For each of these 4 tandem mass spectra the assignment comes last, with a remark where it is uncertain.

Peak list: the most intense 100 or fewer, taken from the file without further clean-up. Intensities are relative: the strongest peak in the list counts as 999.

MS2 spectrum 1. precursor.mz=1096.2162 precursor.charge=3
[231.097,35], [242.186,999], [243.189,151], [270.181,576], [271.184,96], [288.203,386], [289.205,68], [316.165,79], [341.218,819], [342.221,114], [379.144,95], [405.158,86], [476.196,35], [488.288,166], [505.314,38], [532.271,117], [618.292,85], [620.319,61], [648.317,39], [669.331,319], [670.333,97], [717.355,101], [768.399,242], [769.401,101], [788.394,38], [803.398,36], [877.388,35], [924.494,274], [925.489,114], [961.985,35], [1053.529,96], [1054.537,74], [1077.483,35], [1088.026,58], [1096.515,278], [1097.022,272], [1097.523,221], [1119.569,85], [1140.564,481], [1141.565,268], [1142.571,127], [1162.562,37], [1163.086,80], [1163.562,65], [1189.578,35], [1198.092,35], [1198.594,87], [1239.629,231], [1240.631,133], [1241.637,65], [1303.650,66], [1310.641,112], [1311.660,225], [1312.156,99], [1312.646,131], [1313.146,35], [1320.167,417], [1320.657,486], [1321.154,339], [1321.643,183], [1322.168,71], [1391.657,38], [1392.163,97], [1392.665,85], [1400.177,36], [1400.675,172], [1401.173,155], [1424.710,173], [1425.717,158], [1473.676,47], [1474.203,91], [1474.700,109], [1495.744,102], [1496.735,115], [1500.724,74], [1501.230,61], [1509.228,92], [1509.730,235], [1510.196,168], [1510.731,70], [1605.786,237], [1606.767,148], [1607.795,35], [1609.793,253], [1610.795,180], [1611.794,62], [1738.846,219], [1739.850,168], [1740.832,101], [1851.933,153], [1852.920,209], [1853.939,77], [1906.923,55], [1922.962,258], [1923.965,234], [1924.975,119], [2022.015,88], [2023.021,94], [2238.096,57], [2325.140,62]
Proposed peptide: (+57.02)-LVAFC(+57.02)PFASSQVALENANAVSEGVVHEDLR (70%)
Fragment matches:
a2+ 242.186
a2+ 13C 243.189
b2+ 270.181
b2+ 13C 271.184
y2+ 288.203
y2+ 13C 289.205
internal PFA 316.165
b3+ 341.218
b3+ 13C 342.221
internal AFC(+57.02) 379.144
internal FC(+57.02)P 405.158
internal AFC(+57.02)P 476.196
b4+ 488.288
y4+ 532.271
internal PFASSQ 618.292
y11++ 620.319
b5+ 648.317
y5+ 669.331
y5+ 13C 670.333
y6+ 768.399
y6+ 13C 769.401
y8+ 924.494
y18++ 961.985
y9+ 1053.529
y9+ 13C 1054.537
y10+ 1140.564
y10+ 13C 1141.565
y10+ 13C2 1142.571
y22++ 1162.562
y23-NH3++ 1189.578
y23++ 1198.092
y23++ 13C 1198.594
y11+ 1239.629
y11+ 13C 1240.631
y11+ 13C2 1241.637
y25-NH3++ 1311.660
y25-NH3++ 13C 1312.156
y25-NH3++ 13C2 1312.646
y25-NH3++ 13C3 1313.146
y25++ 1320.167
y26-NH3++ 1391.657
y26-NH3++ 13C 1392.163
y26-NH3++ 13C2 1392.665
y26++ 1400.177
y13+ 1424.710
y13+ 13C 1425.717
y14+ 1495.744
y14+ 13C 1496.735
y28-NH3++ 1500.724
y28-NH3++ 13C 1501.230
y28++ 1509.228
y28++ 13C 1509.730
y15+ 1609.793
y15+ 13C 1610.795
y15+ 13C2 1611.794
y16+ 1738.846
y16+ 13C 1739.850
y17+ 1851.933
y18+ 1922.962
y18+ 13C 1923.965
y18+ 13C2 1924.975
y19+ 2022.015
y19+ 13C 2023.021

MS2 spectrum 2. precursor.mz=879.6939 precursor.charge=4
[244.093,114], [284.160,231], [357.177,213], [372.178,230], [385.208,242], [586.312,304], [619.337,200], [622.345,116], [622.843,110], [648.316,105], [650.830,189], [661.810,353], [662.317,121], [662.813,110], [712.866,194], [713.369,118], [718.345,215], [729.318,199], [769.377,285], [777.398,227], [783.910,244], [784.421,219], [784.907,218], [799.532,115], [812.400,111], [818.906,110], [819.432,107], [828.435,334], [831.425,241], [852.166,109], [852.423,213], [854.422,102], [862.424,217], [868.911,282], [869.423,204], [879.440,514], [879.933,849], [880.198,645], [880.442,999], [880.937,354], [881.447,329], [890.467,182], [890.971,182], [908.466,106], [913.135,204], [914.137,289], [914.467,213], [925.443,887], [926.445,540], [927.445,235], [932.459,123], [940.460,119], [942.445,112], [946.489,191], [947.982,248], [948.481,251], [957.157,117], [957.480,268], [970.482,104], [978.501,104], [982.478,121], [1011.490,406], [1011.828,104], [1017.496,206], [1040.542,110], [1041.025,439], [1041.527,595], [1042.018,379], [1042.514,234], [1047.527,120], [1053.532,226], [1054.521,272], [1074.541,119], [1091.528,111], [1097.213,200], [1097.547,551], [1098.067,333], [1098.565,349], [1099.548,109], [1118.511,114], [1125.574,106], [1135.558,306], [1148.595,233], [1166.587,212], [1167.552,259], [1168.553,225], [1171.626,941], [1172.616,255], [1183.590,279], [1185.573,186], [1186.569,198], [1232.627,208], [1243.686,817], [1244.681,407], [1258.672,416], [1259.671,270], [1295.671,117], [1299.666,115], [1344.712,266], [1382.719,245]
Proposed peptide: LNEQYEHASIHLWDLLEGK(+57.02)EKPVC(+57.02)GTTYK (25%); alternatively LNEQYEHASIHLWDLLEGKE(+57.02)KPVC(+57.02)GTTYK (10%)
The fragments leave the site open.
Fragment matches for the leading candidate:
b3+ 357.177
b11++ 661.810
b11++ 13C 662.317
b11++ 13C2 662.813
y12++ 712.866
y12++ 13C 713.369
b12++ 718.345
y6+ 729.318
y13++ 777.398
b14++ 868.911
y15++ 890.467
y15++ 13C 890.971
y8+ 925.443
y8+ 13C 926.445
y8+ 13C2 927.445
y16++ 947.982
y16++ 13C 948.481
y17++ 1041.025
y17++ 13C 1041.527
y9+ 1053.532
y18++ 1097.547
b10-H2O+ 1167.552
b10-H2O+ 13C 1168.553
b10+ 1185.573
b10+ 13C 1186.569

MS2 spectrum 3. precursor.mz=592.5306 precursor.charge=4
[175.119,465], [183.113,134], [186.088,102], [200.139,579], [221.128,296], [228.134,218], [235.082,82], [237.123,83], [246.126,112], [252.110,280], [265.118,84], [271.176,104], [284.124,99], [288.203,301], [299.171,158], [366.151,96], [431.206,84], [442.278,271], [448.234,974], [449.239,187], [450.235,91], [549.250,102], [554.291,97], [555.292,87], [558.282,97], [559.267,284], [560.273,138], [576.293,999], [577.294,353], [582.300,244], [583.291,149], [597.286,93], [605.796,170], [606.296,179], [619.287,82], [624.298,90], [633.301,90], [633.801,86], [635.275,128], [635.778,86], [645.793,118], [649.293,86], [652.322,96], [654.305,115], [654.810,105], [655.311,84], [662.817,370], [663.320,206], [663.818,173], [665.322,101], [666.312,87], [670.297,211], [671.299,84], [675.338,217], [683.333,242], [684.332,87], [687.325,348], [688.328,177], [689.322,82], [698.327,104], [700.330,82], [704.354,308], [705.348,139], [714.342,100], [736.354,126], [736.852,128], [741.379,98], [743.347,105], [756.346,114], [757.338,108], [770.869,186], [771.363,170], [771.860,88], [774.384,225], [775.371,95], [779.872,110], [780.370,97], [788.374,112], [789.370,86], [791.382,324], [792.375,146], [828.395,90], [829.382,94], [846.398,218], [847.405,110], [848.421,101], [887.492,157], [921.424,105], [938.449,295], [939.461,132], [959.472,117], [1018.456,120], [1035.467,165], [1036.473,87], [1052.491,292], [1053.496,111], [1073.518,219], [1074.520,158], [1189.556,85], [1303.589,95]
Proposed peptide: NLAMEATYINH(+57.02)NFSQQC(+57.02)LR (35%); alternatively NLAM(+57.02)EATYINHNFSQQC(+57.02)LR (15%); alternatively NLAME(+57.02)ATYINHNFSQQC(+57.02)LR (15%)
The fragments leave the site open.
Fragment matches for the leading candidate:
y1+ 175.119
a2+ 200.139
b2+ 228.134
a3+ 271.176
y2+ 288.203
b3+ 299.171
y3-NH3+ 431.206
y3+ 448.234
internal ATYI 449.239
y4-H2O+ 558.282
y4-NH3+ 559.267
y4-NH3+ 13C 560.273
y4+ 576.293
y4+ 13C 577.294
y5-NH3+ 687.325
y5-NH3+ 13C 688.328
y5+ 704.354
y6+ 791.382
y7-NH3+ 921.424
y7+ 938.449
y8-NH3+ 1035.467
y8-NH3+ 13C 1036.473
y8+ 1052.491
y8+ 13C 1053.496

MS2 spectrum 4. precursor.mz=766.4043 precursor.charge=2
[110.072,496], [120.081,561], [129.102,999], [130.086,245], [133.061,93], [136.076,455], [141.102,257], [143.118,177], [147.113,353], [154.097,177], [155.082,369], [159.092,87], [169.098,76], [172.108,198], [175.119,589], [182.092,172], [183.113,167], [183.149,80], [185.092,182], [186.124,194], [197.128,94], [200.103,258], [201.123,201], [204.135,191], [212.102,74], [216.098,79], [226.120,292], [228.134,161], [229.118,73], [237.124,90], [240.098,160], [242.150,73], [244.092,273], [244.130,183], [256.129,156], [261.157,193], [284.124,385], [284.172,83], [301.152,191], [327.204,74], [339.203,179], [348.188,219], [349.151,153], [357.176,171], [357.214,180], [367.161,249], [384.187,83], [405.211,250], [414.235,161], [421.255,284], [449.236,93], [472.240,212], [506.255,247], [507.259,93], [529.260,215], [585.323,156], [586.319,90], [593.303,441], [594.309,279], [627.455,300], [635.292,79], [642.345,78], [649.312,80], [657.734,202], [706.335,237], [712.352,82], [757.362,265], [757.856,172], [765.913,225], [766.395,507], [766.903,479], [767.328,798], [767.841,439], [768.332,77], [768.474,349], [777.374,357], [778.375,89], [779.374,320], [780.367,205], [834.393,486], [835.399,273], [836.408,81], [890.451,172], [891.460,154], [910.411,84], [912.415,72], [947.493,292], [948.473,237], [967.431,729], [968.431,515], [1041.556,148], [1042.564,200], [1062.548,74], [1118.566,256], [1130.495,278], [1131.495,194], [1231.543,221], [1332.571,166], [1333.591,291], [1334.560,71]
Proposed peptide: DKLDILGAAE(+57.02)TGSGK (55%)
Fragment matches:
y1-H2O+ 129.102
y1-NH3+ 130.086
y1+ 147.113
y2-H2O+ 186.124
internal GAA 200.103
y2+ 204.135
b2-H2O+ 226.120
internal LGA 242.150
b2+ 244.130
b3-H2O+ 339.203
y4+ 348.188
b3+ 357.214
y5+ 449.236
b4+ 472.240
b5+ 585.323
y6+ 635.292
y7+ 706.335
y8+ 777.374
y8+ 13C 778.375
y9+ 834.393
y9+ 13C 835.399
y9+ 13C2 836.408
y10+ 947.493
y11-H2O+ 1042.564

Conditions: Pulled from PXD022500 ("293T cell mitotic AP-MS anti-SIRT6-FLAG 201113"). Organism(s): Homo sapiens. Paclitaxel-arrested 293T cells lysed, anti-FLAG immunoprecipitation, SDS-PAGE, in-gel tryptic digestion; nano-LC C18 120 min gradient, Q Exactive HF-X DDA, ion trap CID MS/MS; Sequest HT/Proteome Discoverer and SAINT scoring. Sample details: strain: HEK293T; material: cells; treatment: paclitaxel (mitotic arrest); time: mitosis; medium: DMEM with 10% fetal bovine serum; extract: anti-FLAG immunoprecipitation, in-gel digest. Digest: trypsin. The experiment used HCD for fragmentation.